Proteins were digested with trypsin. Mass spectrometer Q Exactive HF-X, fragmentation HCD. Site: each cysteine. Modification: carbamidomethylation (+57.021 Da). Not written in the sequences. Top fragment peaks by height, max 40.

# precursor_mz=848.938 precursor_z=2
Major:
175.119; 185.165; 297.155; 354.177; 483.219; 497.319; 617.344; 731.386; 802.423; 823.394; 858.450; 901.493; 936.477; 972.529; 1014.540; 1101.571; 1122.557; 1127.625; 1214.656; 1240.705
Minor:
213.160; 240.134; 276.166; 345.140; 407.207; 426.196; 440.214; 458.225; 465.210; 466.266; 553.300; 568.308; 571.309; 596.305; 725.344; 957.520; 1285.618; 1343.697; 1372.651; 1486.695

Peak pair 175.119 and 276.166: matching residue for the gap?
The spacing comes out at 101.047. That corresponds to threonine (T), residue mass 101.048.

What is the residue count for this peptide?
The peptide has 14 residues.

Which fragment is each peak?
175.119 y1; 276.166 y2; 354.177 b2; 407.207 y3; 465.210 b3-H2O; 483.219 b3; 568.308 a4; 596.305 b4; 617.344 y5; 725.344 b5; 731.386 y6; 802.423 y7; 901.493 y8; 972.529 y9; 1101.571 y10; 1214.656 y11; 1343.697 y12

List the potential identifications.
(pyro)-QK(gg)ELEAVANPIMTR (99%)
Probably mixed in: VLNSYWINQDGVYK [z=2] - 213.160 b2; 466.266 y4; 823.394 y7; 936.477 y8; 1122.557 y9; 1285.618 y10; 1372.651 y11; 1486.695 y12